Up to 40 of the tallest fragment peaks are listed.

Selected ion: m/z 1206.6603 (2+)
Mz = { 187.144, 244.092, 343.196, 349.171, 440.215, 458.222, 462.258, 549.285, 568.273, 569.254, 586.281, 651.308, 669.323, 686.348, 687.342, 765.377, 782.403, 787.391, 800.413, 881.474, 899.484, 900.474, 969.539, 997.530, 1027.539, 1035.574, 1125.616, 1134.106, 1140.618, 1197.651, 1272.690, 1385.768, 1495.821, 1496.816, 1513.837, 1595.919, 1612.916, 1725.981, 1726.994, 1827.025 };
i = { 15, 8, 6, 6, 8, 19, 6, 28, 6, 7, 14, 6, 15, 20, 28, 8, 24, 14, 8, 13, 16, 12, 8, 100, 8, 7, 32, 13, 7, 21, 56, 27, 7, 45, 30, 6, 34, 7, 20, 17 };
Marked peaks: 349.17: y3 | 462.26: y4 | 549.29: y5 | 686.35: y6 | 787.39: y7 | 900.47: y8 | 997.53: y9 | 1125.62: y10 | 1272.69: y11 | 1385.77: y12 | 1513.84: y13 | 1612.92: y14 | 1725.98: y15 | 1827.03: y16 | 1035.57: y18²⁺ | 343.20: b3 | 458.22: b4 | 586.28: b5 | 800.41: b7 | 899.48: b8 | 1027.54: b9 | 1140.62: b10 | 1726.99: b15 | 1496.82: y13-NH3 | 969.54: y17-NH3²⁺ | 440.22: b4-H2O | 568.27: b5-H2O | 569.25: b5-NH3 | 669.32: b6-H2O | 782.40: b7-H2O | 881.47: b8-H2O | 1495.82: b13-NH3 | 187.14: a2 | 1197.65: precursor-H2O²⁺ | 244.09: internal QD
First choice: TLQDQTLVQIFKPLTHSLSDK [0.99]
Mods: none; Calculated mass: 2411.3060 Da; Precursor mass error: +0.0 ppm; Share of listed intensity explained: 92%; Source protein: PHD finger protein 3 (PHF3, Q92576); Organism: Homo sapiens; Precursor neutral mass: 2411.306 Da; Stretches of unproven order: T1-Q3, S19-K21

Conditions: The origin of the sample is Homo sapiens. Sample conditions: strain: HEK293T; material: cells (anti-FLAG immunoprecipitate); time: 48 h after transfection; extract: glycine eluate, trypsin digest. Proteins were subjected to digestion with trypsin. Acquired on Q Exactive with HCD.